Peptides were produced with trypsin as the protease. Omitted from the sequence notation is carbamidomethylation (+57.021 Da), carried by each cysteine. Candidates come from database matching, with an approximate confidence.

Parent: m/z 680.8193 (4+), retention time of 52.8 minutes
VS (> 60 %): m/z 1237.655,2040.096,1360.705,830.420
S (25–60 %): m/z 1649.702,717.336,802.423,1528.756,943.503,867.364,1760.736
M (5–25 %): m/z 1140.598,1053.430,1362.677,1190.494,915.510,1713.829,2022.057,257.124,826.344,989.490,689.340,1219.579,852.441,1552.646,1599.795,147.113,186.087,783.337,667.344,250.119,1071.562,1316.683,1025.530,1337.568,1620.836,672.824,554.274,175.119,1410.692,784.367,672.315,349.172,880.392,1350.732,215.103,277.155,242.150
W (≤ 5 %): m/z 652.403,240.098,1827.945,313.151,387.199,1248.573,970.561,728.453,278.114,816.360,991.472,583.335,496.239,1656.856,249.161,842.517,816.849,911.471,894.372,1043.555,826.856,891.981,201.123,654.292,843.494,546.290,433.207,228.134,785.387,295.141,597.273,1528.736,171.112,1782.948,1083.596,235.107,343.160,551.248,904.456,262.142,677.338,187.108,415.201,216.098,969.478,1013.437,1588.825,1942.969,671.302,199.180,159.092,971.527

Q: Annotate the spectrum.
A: 147.113 [y(1)], 216.098 [internal-SQ], 235.107 [internal-YA], 242.150 [internal-LQ], 249.161 [internal-YL-CO], 262.142 [y(2)], 277.155 [internal-YL], 295.141 [internal-QPS-H2O], 313.151 [internal-QPS], 349.172 [y(3)], 496.239 [y(4)], 554.274 [b(4)], 689.340 [a(5)], 717.336 [b(5)], 802.423 [a(6)], 816.849 [y(14)-NH3++], 830.420 [b(6)], 867.364 [y(7)], 915.510 [a(7)], 943.503 [b(7)], 1053.430 [y(9)], 1071.562 [b(8)], 1190.494 [y(10)], 1337.568 [y(11)], 1552.646 [y(13)], 1649.702 [y(14)], 1760.736 [y(15)-NH3]

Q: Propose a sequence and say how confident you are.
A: YRYAYLLQPSQFHGEPCNFSDK, confident
Probable second peptide in the scan: QGAPTSFLPPEASQLKPDR [z=3] - 175.119 [y(1)], 186.087 [b(2)], 257.124 [b(3)], 387.199 [y(3)], 1043.555 [y(9)], 1140.598 [y(10)], 1237.655 [y(11)], 1350.732 [y(12)], 1782.948 [y(16)]